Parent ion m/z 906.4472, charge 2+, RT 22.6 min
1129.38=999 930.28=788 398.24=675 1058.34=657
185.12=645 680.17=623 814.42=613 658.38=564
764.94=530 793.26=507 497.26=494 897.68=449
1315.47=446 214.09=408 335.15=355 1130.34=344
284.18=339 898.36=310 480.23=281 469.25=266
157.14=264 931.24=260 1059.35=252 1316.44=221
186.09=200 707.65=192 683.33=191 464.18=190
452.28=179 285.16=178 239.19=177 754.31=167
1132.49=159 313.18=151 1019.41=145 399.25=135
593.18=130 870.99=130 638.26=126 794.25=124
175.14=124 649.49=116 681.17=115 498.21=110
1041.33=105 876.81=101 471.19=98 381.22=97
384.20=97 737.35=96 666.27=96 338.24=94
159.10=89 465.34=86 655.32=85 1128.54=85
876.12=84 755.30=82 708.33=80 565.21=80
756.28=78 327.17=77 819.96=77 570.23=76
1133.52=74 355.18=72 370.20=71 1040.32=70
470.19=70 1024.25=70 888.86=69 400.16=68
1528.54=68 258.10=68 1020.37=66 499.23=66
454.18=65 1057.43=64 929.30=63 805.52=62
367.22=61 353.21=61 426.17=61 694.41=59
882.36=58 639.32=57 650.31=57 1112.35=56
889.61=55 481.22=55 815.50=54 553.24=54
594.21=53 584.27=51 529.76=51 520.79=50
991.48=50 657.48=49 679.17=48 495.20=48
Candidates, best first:
  ALVNVWAQHLSEEC[Carbamidomethyl]R, probability 99%
PTMs: carbamidomethylation on C14
Molecular formula: C78H122N24O24S
Intensity explained: 78%
Bonds covered: 14 of 14
Order not fixed by the main ion series: none
Explained peaks: 1129.38 y9 | 930.28 y7 | 398.24 b4 | 1058.34 y8 | 185.12 b2 | 680.17 y5 | 814.42 y13(2+) | 658.38 y10(2+) | 764.94 y12(2+) | 793.26 y6 | 497.26 b5 | 897.68 precursor-H2O(2+) | 1315.47 y10 | 335.15 y2 | 1130.34 y9 13C | 284.18 b3 | 898.36 precursor-NH3(2+) | 480.23 b5-NH3 | 469.25 a5 | 157.14 a2 | 931.24 y7 13C | 1059.35 y8 13C | 1316.44 y10 13C | 707.65 y11(2+) | 683.33 b6 | 464.18 y3 | 754.31 b7 | 1132.49 b10 | 1019.41 b9 | 399.25 b4 13C | 593.18 y4 | 870.99 y14(2+) | 794.25 y6 13C | 175.14 y1 | 681.17 y5 13C | 498.21 b5 13C | 1041.33 y8-NH3 | 381.22 b4-NH3 | 737.35 b7-NH3 | 666.27 b6-NH3 | 159.10 imm W | 655.32 a6 | 755.30 b7 13C | 565.21 y9(2+) | 1133.52 b10 13C | 370.20 a4 | 1040.32 y8-H2O | 1528.54 y12 | 1020.37 b9 13C | 882.36 b8 | 1112.35 y9-NH3 | 481.22 b5-NH3 13C | 594.21 y4 13C | 529.76 y8(2+) | 991.48 a9

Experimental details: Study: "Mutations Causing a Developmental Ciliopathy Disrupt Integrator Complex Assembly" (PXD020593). Species in the dataset: Drosophila melanogaster and Homo sapiens. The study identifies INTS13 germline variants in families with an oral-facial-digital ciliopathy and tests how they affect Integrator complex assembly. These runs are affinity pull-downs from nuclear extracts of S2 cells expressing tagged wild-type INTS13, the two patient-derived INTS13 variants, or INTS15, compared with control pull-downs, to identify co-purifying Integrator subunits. The sample: strain: S2. Digestion was done with trypsin. Data acquired on Orbitrap Fusion. Fragment tolerance: 0.5 m/z.